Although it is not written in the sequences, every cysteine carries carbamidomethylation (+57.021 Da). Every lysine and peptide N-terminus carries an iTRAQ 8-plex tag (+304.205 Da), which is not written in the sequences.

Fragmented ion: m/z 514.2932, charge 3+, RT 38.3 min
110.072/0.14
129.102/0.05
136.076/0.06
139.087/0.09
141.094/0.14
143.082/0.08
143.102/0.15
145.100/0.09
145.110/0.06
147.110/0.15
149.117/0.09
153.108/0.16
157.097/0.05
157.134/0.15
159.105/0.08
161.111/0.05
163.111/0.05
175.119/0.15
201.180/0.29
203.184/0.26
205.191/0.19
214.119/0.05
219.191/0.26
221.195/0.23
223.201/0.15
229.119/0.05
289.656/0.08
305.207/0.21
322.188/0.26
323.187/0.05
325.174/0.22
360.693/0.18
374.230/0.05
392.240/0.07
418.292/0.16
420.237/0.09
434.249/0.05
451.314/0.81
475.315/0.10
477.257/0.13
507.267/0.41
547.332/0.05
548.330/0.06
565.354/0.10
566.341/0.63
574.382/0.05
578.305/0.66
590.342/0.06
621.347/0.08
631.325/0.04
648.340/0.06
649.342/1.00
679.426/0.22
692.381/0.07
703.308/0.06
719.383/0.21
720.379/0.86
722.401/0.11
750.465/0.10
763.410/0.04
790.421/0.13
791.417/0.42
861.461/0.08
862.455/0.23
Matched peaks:
m/z 451.314: y1
m/z 566.341: y2
m/z 679.426: y3
m/z 750.465: y4
m/z 392.240: b1
m/z 507.267: b2
m/z 578.305: b3
m/z 649.342: b4
m/z 720.379: b5
m/z 791.417: b6
m/z 862.455: b7
m/z 548.330: y2-H2O
m/z 631.325: b4-H2O
m/z 621.347: a4
m/z 692.381: a5
m/z 143.082: int(AA)
m/z 214.119: int(AAA)
m/z 229.119: int(LD)
Top candidate: SN(deam)AAAAALDK
Confidence: 99%
Mods: deamidation on N2 | Elemental formula: C52[13C]14H113N17[15N]2O22 | Intensity explained: 51% | Bond coverage: 9 of 9 | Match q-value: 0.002 | Order not fixed by the main ion series: none

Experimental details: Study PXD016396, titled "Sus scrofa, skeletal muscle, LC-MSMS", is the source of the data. Source organism: Sus scrofa domesticus. The digesting enzyme was trypsin. Fragmentation: HCD; instrument: Orbitrap Fusion.